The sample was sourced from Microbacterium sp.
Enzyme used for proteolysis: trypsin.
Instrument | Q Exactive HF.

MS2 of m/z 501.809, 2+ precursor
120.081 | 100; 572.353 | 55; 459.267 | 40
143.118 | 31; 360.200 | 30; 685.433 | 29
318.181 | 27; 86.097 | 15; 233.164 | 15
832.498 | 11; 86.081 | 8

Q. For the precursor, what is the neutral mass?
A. 1001.603 Da. Working: subtract the proton mass 1.00728 from the m/z, then multiply by 2.

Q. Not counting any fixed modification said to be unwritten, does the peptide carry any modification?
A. Nope.

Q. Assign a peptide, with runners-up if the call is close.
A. GLFLLVGQR, probability 99%

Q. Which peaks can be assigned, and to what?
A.
86.097  immonium L/I
120.081  immonium F
143.118  a_2
318.181  b_3
360.200  y_3
459.267  y_4
572.353  y_5
685.433  y_6
832.498  y_7

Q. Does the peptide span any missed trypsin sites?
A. No missed sites.